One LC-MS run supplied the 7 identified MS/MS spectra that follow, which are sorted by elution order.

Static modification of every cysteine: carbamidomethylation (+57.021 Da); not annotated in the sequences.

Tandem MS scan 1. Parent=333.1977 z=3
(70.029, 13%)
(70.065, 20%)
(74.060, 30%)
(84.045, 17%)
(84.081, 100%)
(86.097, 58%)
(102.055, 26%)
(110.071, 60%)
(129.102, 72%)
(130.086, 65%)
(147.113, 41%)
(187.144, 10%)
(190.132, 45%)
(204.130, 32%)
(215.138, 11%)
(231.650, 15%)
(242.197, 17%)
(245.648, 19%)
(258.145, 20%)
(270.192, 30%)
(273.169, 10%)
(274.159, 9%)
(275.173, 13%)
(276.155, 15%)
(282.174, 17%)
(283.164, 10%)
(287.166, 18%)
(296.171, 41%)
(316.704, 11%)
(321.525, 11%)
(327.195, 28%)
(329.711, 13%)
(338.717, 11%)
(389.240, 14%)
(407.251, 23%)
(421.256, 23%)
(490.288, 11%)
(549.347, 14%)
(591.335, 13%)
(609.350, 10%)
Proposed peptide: RLHTTIEK, probability 99%
Calculated monoisotopic mass: 996.5716 Da
Share of listed intensity explained: 77%
Bonds covered: 6 of 7
Protein: ATP-dependent protease ATPase subunit HslU (hslU, O25254)
Location: 394-401
Taxon: Helicobacter pylori
Neutral mass: 996.571 Da
Ions assigned: 147.113 is y1 | 74.060 is y1 2+ | 276.155 is y2 | 389.240 is y3 | 490.288 is y4 | 245.648 is y4 2+ | 591.335 is y5 | 296.171 is y5 2+ | 270.192 is b2 | 407.251 is b3 | 204.130 is b3 2+ | 609.350 is b5 | 129.102 is y1-H2O | 130.086 is y1-NH3 | 258.145 is y2-H2O | 287.166 is y5-H2O 2+ | 242.197 is a2 | 327.195 is p-H2O 3+ | 187.144 is int. TI-CO | 215.138 is int. TI | 84.045 is immonium E-H2O | 84.081 is immonium K-NH3 | 86.097 is immonium L/I | 102.055 is immonium E | 110.071 is immonium H

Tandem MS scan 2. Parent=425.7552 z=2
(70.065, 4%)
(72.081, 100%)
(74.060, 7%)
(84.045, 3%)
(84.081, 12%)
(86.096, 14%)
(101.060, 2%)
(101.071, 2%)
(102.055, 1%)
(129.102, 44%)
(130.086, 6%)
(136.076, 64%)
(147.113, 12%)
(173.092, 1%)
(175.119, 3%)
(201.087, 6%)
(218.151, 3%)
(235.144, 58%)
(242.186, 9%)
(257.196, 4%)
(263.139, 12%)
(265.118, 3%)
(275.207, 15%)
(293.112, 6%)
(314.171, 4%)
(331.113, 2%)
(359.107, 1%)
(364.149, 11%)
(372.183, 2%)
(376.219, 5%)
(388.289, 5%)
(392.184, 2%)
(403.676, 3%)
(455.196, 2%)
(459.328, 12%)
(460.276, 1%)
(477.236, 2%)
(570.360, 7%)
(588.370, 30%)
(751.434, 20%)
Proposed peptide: VYEALKK, probability 99%
Calculated monoisotopic mass: 849.4960 Da
Share of listed intensity explained: 94%
Bonds covered: 6 of 6
Protein: Leucine--tRNA ligase (leuS, P56457)
Location: 658-664
Taxon: Helicobacter pylori
Neutral mass: 849.496 Da
Ions assigned: 147.113 is y1 | 275.207 is y2 | 388.289 is y3 | 459.328 is y4 | 588.370 is y5 | 751.434 is y6 | 376.219 is y6 2+ | 263.139 is b2 | 392.184 is b3 | 129.102 is y1-H2O | 130.086 is y1-NH3 | 257.196 is y2-H2O | 570.360 is y5-H2O | 235.144 is a2 | 173.092 is int. EA-CO | 201.087 is int. EA | 242.186 is int. LK | 265.118 is int. YE-CO | 293.112 is int. YE | 314.171 is int. EAL | 364.149 is int. YEA | 477.236 is int. YEAL | 72.081 is immonium V | 84.045 is immonium E-H2O | 84.081 is immonium K-NH3 | 86.096 is immonium L/I | 102.055 is immonium E | 136.076 is immonium Y

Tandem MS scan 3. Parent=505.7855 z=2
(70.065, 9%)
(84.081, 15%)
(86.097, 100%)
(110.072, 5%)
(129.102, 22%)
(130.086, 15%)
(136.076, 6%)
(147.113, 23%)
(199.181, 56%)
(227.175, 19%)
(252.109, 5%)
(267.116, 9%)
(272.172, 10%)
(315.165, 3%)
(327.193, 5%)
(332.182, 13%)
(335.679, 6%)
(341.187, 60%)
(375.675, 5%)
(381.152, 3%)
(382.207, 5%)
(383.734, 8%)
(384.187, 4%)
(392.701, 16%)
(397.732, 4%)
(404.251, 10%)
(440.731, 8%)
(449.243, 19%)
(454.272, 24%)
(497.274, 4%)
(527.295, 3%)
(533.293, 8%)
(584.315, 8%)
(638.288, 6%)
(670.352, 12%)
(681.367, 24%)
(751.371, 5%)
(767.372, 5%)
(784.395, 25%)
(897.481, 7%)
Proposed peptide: ILNHESGLK, probability 99%
Calculated monoisotopic mass: 1009.5556 Da
Share of listed intensity explained: 66%
Bonds covered: 7 of 8
Protein: Acetate kinase (ackA, Q9ZKU5)
Location: 268-276
Taxon: Helicobacter pylori
Neutral mass: 1009.556 Da
Ions assigned: 147.113 is y1 | 404.251 is y4 | 533.293 is y5 | 670.352 is y6 | 335.679 is y6 2+ | 784.395 is y7 | 392.701 is y7 2+ | 897.481 is y8 | 449.243 is y8 2+ | 227.175 is b2 | 751.371 is b7 | 129.102 is y1-H2O | 130.086 is y1-NH3 | 767.372 is y7-NH3 | 384.187 is y7-NH3 2+ | 440.731 is y8-NH3 2+ | 199.181 is a2 | 497.274 is p-NH3 2+ | 252.109 is int. NH | 381.152 is int. NHE | 84.081 is immonium K-NH3 | 86.097 is immonium L/I | 110.072 is immonium H

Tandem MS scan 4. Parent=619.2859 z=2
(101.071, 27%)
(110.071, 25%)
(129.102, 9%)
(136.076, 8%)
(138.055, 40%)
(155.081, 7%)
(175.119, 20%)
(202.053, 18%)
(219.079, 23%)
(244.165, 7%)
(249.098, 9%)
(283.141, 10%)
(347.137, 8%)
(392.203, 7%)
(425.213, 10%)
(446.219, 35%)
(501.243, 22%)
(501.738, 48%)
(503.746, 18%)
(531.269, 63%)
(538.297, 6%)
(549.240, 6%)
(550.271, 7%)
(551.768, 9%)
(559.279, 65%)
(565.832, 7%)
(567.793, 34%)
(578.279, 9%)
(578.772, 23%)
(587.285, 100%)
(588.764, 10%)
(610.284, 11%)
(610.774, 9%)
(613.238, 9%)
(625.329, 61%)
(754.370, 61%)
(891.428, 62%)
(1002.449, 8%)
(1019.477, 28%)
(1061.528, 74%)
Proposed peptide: AM(ox)QHESLYSR, probability 99%
Calculated monoisotopic mass: 1236.5557 Da
Share of listed intensity explained: 56%
Bonds covered: 7 of 9
Protein: Urease accessory protein UreF (ureF, Q09065)
Location: 241-250
Taxon: Helicobacter pylori
Neutral mass: 1236.557 Da
Ions assigned: 175.119 is y1 | 425.213 is y3 | 538.297 is y4 | 625.329 is y5 | 754.370 is y6 | 891.428 is y7 | 446.219 is y7 2+ | 219.079 is b2 | 347.137 is b3 | 613.238 is b5 | 501.243 is y8-H2O 2+ | 501.738 is y8-NH3 2+ | 155.081 is b2-CH4SO | 283.141 is b3-CH4SO | 549.240 is b5-CH4SO | 587.285 is p-CH4SO 2+ | 610.284 is p-H2O 2+ | 610.774 is p-NH3 2+ | 101.071 is immonium Q | 110.071 is immonium H | 136.076 is immonium Y

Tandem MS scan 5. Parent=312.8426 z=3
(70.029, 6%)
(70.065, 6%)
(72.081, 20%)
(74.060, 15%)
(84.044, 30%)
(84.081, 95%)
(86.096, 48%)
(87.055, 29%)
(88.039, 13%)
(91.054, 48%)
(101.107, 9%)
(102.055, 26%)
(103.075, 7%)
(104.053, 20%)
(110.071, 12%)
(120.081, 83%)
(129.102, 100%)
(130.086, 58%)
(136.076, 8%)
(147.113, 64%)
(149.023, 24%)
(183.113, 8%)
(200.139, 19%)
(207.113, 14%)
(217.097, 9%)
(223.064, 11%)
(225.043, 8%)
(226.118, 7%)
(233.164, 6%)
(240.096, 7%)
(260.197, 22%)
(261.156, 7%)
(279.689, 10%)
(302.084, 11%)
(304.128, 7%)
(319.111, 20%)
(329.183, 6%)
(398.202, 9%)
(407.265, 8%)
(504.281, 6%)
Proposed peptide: KAESNFLK, probability 99%
Calculated monoisotopic mass: 935.5076 Da
Share of listed intensity explained: 70%
Bonds covered: 6 of 7
Neutral mass: 935.506 Da
Ions assigned: 147.113 is y1 | 74.060 is y1 2+ | 260.197 is y2 | 407.265 is y3 | 261.156 is y4 2+ | 200.139 is b2 | 329.183 is b3 | 129.102 is y1-H2O | 130.086 is y1-NH3 | 504.281 is y4-NH3 | 183.113 is b2-NH3 | 398.202 is b4-H2O | 101.107 is a1 | 84.044 is immonium E-H2O | 84.081 is immonium K-NH3 | 86.096 is immonium L/I | 87.055 is immonium N | 102.055 is immonium E | 120.081 is immonium F

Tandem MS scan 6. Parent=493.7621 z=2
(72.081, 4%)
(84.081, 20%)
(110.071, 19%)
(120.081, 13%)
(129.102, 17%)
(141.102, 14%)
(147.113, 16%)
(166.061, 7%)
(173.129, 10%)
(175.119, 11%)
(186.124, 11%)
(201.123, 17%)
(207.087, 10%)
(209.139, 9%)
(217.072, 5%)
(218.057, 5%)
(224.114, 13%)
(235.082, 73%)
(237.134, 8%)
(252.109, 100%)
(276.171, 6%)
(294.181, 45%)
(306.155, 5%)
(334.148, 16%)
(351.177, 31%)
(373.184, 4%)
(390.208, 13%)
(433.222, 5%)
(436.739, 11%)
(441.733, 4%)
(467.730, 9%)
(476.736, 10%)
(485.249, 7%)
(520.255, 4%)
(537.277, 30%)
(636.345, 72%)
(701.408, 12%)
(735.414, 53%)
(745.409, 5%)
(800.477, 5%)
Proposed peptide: NHVVFGTGR, probability 99%
Calculated monoisotopic mass: 985.5094 Da
Share of listed intensity explained: 68%
Bonds covered: 6 of 8
Neutral mass: 985.510 Da
Ions assigned: 175.119 is y1 | 390.208 is y4 | 537.277 is y5 | 636.345 is y6 | 735.414 is y7 | 436.739 is y8 2+ | 252.109 is b2 | 351.177 is b3 | 373.184 is y4-NH3 | 520.255 is y5-NH3 | 235.082 is b2-NH3 | 334.148 is b3-NH3 | 433.222 is b4-NH3 | 224.114 is a2 | 485.249 is p-NH3 2+ | 209.139 is int. HV-CO | 237.134 is int. HV | 72.081 is immonium V | 110.071 is immonium H | 120.081 is immonium F

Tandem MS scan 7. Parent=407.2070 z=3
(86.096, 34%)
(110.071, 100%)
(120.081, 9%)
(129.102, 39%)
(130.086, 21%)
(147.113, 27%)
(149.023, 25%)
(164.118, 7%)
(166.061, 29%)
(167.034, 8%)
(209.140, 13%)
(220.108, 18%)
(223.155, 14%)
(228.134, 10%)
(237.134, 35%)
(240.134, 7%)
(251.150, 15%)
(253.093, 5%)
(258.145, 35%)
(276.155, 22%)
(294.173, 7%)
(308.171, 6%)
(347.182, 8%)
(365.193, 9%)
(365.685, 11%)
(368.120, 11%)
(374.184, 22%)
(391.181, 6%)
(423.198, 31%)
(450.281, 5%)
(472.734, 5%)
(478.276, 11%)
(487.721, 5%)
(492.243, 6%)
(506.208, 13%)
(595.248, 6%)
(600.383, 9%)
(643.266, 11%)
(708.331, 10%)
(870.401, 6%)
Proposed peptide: VHLNLHDDEK, probability 99%
Calculated monoisotopic mass: 1218.5993 Da
Share of listed intensity explained: 70%
Bonds covered: 8 of 9
Protein: Chaperonin GroEL (groEL, P42383)
Location: 425-434
Taxon: Helicobacter pylori
Neutral mass: 1218.599 Da
Ions assigned: 147.113 is y1 | 276.155 is y2 | 391.181 is y3 | 506.208 is y4 | 643.266 is y5 | 870.401 is y7 | 492.243 is y8 2+ | 374.184 is y9 3+ | 237.134 is b2 | 472.734 is b8 2+ | 129.102 is y1-H2O | 130.086 is y1-NH3 | 258.145 is y2-H2O | 209.140 is a2 | 223.155 is int. HL-CO | 228.134 is int. LN | 251.150 is int. HL | 253.093 is int. HD | 365.193 is int. HLN | 368.120 is int. HDD | 478.276 is int. HLNL | 86.096 is immonium L/I | 110.071 is immonium H

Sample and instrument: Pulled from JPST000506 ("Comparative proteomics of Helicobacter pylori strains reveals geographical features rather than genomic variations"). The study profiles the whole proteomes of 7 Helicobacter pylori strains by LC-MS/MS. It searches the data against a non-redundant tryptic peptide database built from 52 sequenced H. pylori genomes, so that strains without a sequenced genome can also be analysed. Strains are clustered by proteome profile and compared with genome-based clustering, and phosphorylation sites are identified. Experimental condition: organism: Helicobacter pylori. The proteins had been digested by trypsin.